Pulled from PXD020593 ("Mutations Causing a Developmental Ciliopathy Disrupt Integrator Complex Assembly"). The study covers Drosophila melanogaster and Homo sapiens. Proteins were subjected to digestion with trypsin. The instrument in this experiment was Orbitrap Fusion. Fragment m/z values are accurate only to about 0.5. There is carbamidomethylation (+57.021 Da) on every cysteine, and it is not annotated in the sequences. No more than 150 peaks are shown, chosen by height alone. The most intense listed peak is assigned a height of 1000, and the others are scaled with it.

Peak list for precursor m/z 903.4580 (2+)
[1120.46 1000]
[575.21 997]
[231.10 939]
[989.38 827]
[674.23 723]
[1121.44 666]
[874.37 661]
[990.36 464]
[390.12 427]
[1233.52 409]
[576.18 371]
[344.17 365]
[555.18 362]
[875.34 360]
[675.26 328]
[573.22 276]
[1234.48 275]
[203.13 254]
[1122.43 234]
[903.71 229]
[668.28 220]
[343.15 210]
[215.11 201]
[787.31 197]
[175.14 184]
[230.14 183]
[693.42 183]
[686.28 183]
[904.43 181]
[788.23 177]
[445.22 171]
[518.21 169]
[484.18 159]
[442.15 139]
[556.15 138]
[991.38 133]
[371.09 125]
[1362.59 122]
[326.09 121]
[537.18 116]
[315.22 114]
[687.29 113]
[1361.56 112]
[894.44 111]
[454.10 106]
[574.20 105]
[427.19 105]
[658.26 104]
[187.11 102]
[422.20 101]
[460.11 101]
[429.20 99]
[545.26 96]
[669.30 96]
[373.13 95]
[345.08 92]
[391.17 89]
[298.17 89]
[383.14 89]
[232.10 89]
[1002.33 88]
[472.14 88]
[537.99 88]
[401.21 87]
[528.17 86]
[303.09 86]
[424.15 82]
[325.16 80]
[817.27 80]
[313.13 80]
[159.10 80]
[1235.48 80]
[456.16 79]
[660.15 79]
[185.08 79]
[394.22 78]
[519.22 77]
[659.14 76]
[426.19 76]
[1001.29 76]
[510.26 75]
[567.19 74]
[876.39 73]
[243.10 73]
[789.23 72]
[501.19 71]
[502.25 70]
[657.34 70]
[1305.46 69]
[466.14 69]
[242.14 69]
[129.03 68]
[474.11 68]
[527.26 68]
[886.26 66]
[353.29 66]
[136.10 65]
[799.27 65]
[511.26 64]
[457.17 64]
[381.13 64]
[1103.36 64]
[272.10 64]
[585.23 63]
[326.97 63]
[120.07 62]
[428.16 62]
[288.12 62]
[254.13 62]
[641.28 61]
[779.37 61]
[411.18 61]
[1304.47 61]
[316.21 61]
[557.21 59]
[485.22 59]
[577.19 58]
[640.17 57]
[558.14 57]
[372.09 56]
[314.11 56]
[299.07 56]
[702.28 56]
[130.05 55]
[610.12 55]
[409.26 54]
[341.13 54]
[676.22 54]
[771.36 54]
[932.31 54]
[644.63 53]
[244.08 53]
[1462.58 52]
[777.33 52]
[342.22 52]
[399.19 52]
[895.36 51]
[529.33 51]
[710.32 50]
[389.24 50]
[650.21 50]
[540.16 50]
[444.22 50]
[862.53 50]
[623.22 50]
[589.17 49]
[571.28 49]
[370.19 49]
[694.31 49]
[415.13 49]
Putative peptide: TELTGALMDSIVGQSQR (firm)
Mass error: +1.4 ppm
Explained intensity: 61%
Order not shown by the fragments: T1-E2, G5-A6
Fragment ions: 175.14 y1, 303.09 y2, 390.12 y3, 518.21 y4, 575.21 y5, 674.23 y6, 787.31 y7, 874.37 y8, 989.38 y9, 1120.46 y10, 1233.52 y11, 1361.56 y13, 1462.58 y14, 231.10 b2, 344.17 b3, 445.22 b4, 573.22 b6, 686.28 b7, 817.27 b8, 932.31 b9, 373.13 y3-NH3, 501.19 y4-NH3, 657.34 y6-NH3, 326.09 b3-H2O, 427.19 b4-H2O, 484.18 b5-H2O, 555.18 b6-H2O, 668.28 b7-H2O, 799.27 b8-H2O, 1001.29 b10-H2O, 203.13 a2, 474.11 a5, 545.26 a6, 658.26 a7, 894.44 precursor-H2O++, 391.17 y3 13C, 485.22 b5-H2O 13C, 519.22 y4 13C, 556.15 b6-H2O 13C, 574.20 b6 13C, 576.18 y5 13C, 669.30 b7-H2O 13C, 675.26 y6 13C, 875.34 y8 13C, 990.36 y9 13C, 1121.44 y10 13C, 1234.48 y11 13C